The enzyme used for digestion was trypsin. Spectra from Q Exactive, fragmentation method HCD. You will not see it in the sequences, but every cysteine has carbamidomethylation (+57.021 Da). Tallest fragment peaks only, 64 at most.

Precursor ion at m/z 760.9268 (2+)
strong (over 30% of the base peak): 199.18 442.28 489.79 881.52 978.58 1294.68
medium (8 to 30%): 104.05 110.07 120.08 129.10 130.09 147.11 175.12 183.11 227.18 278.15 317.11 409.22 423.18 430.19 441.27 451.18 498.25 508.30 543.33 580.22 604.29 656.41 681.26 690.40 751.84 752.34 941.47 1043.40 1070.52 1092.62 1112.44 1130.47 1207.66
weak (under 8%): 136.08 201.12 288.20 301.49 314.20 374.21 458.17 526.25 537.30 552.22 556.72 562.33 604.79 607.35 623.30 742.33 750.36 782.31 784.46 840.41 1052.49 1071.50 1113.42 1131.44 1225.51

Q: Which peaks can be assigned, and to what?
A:
175.12	y1
183.11	internal-IS-H2O
199.18	a2
201.12	internal-IS
227.18	b2
288.20	y2
314.20	b3
317.11	internal-SDN
430.19	internal-ISDN
441.27	y8^2
442.28	y4
489.79	y9^2
526.25	b5-NH3
537.30	internal-PPQLT
543.33	y5
623.30	b6-NH3
656.41	y6
784.46	y7
881.52	y8
978.58	y9
1092.62	y10
1207.66	y11
1294.68	y12

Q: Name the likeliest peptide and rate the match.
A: LISDNPPQLTPGIR 99%

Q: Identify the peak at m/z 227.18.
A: For m/z 227.18, the assignment is b2: the first 2 residues (LI), charge 1+.